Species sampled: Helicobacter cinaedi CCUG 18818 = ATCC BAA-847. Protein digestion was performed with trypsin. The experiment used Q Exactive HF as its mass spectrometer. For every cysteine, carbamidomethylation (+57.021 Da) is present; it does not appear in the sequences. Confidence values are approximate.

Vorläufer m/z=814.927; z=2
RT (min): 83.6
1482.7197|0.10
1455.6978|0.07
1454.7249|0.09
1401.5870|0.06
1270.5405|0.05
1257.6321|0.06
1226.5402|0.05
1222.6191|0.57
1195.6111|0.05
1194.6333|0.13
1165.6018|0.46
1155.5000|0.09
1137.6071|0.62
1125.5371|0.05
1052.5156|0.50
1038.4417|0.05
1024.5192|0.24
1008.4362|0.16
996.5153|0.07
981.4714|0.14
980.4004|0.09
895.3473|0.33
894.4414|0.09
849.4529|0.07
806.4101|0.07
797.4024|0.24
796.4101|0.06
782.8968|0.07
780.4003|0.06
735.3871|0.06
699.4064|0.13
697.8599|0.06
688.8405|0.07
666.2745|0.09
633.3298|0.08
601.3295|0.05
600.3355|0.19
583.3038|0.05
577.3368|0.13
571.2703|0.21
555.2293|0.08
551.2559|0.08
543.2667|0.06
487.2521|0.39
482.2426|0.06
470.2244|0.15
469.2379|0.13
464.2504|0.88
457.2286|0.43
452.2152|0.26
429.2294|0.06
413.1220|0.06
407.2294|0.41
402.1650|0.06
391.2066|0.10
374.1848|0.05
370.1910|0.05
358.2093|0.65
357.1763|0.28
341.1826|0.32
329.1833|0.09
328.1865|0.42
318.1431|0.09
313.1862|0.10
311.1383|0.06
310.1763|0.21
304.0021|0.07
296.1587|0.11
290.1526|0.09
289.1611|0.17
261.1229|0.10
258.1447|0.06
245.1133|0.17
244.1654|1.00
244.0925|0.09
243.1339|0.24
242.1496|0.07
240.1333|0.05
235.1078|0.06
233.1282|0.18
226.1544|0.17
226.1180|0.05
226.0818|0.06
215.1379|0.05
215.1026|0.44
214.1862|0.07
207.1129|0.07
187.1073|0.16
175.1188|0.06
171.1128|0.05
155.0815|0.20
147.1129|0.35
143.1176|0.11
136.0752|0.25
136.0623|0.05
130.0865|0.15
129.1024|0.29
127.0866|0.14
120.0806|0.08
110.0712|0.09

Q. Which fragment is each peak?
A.
147.1129  y1 +K
310.1763  y2 +Y
407.2294  y3 +P
464.2504  y4 +G
577.3368  y5 +I
849.4529  y8 +NSA
996.5153  y9 +F
235.1078  b2 +AY
391.2066  b3 +R
633.3298  b5 +IE
780.4003  b6 +F
894.4414  b7 +N
981.4714  b8 +S
1052.5156  b9 +A
1165.6018  b10 +I
583.3038  b10++
1222.6191  b11 +G
1482.7197  b13 +PY
129.1024  y1-H2O
130.0865  y1-NH3
374.1848  b3-NH3
482.2426  b8-H2O++
207.1129  a2
1024.5192  a9
1137.6071  a10
1194.6333  a11
806.4101  precursor-NH3++
242.1496  internal AIG
318.1431  internal GPY
329.1833  internal SAIG
120.0806  F immonium
136.0752  Y immonium

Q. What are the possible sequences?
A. AYRIEFNSAIGPYK (99%)

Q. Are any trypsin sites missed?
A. It contains 1, located after R3.

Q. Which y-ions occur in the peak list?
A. y1, y2, y3, y4, y5, y8 and y9.

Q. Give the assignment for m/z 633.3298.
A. That's b5 at m/z 633.3298, in other words the first 5 residues (AYRIE), charge 1+.

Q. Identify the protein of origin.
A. Glutamate dehydrogenase (gdhA, A0AAI8MPV1), residues 76 to 89.